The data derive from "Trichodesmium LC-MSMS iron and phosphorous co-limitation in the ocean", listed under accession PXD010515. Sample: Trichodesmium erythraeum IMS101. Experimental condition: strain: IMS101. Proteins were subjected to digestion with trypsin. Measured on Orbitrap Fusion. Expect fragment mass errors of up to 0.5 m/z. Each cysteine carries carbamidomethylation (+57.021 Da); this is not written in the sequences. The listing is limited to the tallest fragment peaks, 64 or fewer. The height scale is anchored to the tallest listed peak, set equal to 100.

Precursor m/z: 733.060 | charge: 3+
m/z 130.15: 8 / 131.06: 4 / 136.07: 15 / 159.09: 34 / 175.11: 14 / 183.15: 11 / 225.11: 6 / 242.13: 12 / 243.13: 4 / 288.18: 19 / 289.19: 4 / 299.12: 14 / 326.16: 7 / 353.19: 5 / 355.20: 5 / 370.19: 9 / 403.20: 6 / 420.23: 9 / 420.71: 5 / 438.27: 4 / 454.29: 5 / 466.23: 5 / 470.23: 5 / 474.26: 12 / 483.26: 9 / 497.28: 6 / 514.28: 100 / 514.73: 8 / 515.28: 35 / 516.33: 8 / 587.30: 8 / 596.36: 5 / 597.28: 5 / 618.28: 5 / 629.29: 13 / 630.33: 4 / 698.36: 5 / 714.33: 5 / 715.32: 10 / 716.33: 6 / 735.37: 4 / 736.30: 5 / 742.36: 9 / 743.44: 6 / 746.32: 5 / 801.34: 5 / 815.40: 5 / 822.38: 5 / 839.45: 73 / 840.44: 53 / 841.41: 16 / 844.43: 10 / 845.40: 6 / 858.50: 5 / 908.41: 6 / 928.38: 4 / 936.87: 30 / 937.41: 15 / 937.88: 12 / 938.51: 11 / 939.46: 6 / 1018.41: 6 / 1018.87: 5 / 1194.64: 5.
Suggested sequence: IQQLIDFNTWVPIDPELR
Certainty: 0.99
Modifications: none; Formula: C102H157N25O29; Calculated monoisotopic mass: 2196.1579 Da; Bond coverage: 12 of 17; Protein's organism: Trichodesmium erythraeum
Peak annotations: imm. W = 159.09, y1 = 175.11, b2-NH3 = 225.11, b2 = 242.13, y2 = 288.18, b3-NH3 = 353.19, b3 = 370.19, y7 2+ = 420.23, b4-NH3 = 466.23, b4 = 483.26, y4-NH3 = 497.28, y4 = 514.28, b5 = 596.36, y5 = 629.29, y6 = 742.36, y13 2+ = 801.34, y7-NH3 = 822.38, y7 = 839.45, b7 = 858.50, y8 = 938.51, y8 iso1 = 939.46